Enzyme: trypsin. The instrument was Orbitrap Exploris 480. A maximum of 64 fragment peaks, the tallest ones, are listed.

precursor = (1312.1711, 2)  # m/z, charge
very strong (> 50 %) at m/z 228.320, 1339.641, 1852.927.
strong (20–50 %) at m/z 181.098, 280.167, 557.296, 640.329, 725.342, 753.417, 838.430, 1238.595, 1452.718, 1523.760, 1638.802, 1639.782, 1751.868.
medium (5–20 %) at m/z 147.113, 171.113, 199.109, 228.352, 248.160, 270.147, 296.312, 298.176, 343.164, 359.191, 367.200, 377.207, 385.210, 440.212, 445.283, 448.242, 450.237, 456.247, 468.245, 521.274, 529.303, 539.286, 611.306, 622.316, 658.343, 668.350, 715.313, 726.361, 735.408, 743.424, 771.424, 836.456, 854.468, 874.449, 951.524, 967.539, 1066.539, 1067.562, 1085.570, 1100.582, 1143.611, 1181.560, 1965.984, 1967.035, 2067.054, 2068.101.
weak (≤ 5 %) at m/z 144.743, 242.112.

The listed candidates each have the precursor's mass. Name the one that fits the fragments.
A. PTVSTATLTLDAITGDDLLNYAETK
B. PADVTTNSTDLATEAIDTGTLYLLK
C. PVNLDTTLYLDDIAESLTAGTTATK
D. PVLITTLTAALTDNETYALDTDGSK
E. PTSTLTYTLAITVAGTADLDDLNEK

Candidate A. b and y ions matched in the spectrum: 26 for A, 1 for B, 5 for C, 1 for D and 2 for E.

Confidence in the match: very strong
Interpreted peaks:
* 147.113 = y1+
* 248.160 = y2+
* 377.207 = y3+
* 448.242 = y4+
* 611.306 = y5+
* 725.342 = y6+
* 838.430 = y7+
* 951.524 = y8+
* 1066.539 = y9+
* 1181.560 = y10+
* 1238.595 = y11+
* 1339.641 = y12+
* 1452.718 = y13+
* 1523.760 = y14+
* 1638.802 = y15+
* 1751.868 = y16+
* 1852.927 = y17+
* 1965.984 = y18+
* 2067.054 = y19+
* 199.109 = b2+
* 298.176 = b3+
* 385.210 = b4+
* 557.296 = b6+
* 658.343 = b7+
* 771.424 = b8+
* 1100.582 = b11+
* 359.191 = y3-H2O+
* 181.098 = b2-H2O+
* 280.167 = b3-H2O+
* 367.200 = b4-H2O+
* 468.245 = b5-H2O+
* 539.286 = b6-H2O+
* 640.329 = b7-H2O+
* 753.417 = b8-H2O+
* 854.468 = b9-H2O+
* 967.539 = b10-H2O+
* 171.113 = a2+
* 529.303 = a6+
* 456.247 = internal-DLLN